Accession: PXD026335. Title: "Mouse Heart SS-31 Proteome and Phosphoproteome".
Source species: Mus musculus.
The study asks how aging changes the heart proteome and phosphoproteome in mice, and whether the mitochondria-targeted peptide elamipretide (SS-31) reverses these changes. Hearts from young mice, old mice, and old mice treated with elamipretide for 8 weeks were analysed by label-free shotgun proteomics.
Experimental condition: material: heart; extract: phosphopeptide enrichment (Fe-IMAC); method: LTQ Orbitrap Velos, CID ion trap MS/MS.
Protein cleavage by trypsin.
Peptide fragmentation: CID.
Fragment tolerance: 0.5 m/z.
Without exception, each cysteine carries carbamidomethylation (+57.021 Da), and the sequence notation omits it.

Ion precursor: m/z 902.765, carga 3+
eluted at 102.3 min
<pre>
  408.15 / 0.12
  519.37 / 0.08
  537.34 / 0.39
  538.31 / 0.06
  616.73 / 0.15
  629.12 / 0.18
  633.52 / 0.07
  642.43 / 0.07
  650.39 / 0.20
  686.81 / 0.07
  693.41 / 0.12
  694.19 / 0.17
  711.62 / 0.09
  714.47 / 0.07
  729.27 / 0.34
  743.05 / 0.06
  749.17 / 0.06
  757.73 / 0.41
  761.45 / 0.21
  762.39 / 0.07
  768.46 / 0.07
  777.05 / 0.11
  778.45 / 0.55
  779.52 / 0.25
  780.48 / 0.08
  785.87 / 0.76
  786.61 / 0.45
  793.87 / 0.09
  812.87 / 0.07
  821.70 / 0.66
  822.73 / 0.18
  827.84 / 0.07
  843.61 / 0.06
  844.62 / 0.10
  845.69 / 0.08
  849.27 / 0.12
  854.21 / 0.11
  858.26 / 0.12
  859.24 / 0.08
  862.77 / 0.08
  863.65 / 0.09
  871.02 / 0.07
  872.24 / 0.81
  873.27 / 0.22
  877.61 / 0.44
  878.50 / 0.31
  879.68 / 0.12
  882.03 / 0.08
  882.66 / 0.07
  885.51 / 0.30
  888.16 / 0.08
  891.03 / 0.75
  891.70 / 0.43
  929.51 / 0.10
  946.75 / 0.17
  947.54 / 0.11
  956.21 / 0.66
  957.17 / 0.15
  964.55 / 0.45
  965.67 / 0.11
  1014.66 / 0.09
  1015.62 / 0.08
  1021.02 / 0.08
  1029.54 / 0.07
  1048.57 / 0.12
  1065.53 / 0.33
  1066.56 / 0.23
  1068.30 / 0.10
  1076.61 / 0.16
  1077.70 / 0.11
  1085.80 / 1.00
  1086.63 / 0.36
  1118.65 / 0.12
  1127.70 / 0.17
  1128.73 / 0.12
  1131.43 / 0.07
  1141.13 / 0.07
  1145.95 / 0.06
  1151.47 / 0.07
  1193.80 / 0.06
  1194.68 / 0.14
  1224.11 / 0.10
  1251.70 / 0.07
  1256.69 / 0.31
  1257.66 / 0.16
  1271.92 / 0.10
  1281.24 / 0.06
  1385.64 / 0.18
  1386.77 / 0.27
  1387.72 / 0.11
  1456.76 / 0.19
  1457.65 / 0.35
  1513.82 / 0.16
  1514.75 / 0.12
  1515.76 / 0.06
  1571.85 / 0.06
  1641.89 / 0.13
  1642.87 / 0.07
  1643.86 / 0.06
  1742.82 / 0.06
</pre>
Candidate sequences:
* (fo)-ELEEISERLEEAGGATSVQIEM(ox)NK [60%]
Precursor neutral mass: 2705.273 Da
Ion assignments:
ion	m/z
y3	408.15
y4-H2O	519.37
y4	537.34
y4 13C	538.31
b10 2+	629.12
b5	642.43
y5	650.39
b11 2+	693.41
b12 2+ or b6	729.27
b13 2+	757.73
y6-NH3	761.45
y6-NH3 13C	762.39
b14-H2O 2+	777.05
y6	778.45
y6 13C	779.52
b14 2+	785.87
b15 2+	821.70
b16 2+	872.24
y7	877.61
y7 13C	878.50
b18-H2O 2+	956.21
y8	964.55
y8 13C	965.67
b8	1014.66
y9-NH3	1048.57
y9	1065.53
y9 13C	1066.56
b20-H2O 2+	1076.61
b20 2+	1085.80
y10-H2O	1118.65
b9	1127.70
b9 13C	1128.73
b21-H2O 2+	1141.13
y11	1193.80
b10	1256.69
b10 13C	1257.66
b11	1385.64
b12	1456.76
b13	1513.82
b13 13C	1514.75
b15	1641.89
b15 13C	1642.87
b16	1742.82